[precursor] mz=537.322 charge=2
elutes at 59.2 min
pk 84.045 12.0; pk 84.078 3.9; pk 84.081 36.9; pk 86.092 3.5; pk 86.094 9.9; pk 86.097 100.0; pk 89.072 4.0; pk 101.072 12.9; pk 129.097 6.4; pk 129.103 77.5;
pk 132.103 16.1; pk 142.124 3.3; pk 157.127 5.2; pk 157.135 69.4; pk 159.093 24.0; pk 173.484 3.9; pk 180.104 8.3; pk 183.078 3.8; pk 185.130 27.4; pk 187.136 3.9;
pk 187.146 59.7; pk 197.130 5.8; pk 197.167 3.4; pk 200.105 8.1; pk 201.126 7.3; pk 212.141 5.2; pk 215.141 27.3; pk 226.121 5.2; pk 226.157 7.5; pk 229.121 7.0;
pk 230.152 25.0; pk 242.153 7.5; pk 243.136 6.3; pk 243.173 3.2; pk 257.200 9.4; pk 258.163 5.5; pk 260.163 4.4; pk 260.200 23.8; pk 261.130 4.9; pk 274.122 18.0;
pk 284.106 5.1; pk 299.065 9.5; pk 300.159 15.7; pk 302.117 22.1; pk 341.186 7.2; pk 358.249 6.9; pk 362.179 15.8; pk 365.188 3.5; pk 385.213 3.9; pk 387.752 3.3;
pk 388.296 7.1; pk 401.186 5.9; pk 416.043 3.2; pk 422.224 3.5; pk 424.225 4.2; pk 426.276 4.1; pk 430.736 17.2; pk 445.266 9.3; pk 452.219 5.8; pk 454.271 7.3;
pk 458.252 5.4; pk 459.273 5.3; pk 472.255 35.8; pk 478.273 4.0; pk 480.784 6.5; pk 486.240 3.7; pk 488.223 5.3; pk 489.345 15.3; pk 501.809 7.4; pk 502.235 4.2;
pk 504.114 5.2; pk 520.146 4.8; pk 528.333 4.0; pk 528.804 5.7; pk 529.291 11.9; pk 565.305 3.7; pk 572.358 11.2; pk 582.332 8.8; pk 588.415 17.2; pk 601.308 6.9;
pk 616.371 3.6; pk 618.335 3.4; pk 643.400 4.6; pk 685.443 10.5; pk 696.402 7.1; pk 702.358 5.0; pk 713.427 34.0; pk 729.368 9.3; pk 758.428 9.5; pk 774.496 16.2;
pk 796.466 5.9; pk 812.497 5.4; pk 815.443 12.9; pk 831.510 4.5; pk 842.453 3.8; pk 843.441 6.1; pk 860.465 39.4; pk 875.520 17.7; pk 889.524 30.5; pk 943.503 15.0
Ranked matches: {"ALDWVTKKL": "99%"}
Mods: none
Matched intensity: 35%
From protein: WD repeat-containing protein 46 (WDR46, O15213)
Position in protein: 221-229
Residues the ladder does not order: none
Peak labels:
132.10	y1
260.20	y2
388.30	y3
489.35	y4
588.42	y5
774.50	y6
387.75	y6²⁺
889.52	y7
445.27	y7²⁺
501.81	y8²⁺
185.13	b2
300.16	b3
486.24	b4
243.17	y2-NH3
157.14	a2
358.25	TKK internal
401.19	DWV internal
502.24	DWVT internal
84.08	immonium K-NH3
86.10	immonium L/I
159.09	immonium W
Further peaks fit a co-eluting peptide: TIM[Oxidation]PKDIQL, charge 2, m/z 537.80; its peaks: b2 215.14, y2 260.16, b3 362.18, y5 616.37, b6 702.36, y6 713.43, b7 815.44, y7 860.47, b8 943.50

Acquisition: Biological source: Homo sapiens. Recorded for this sample: run type: fraction series; strain: SK-N-MC expressing HLA-A*02:01; material: cells; health: Ewing sarcoma; treatment: interferon gamma; dose: 100 IU/mL; time: 24 h; extract: HLA class I peptides (bb7.2 immunoprecipitation); fraction: 2. No protease step here; the peptides were measured undigested. Setup: Orbitrap Fusion, HCD.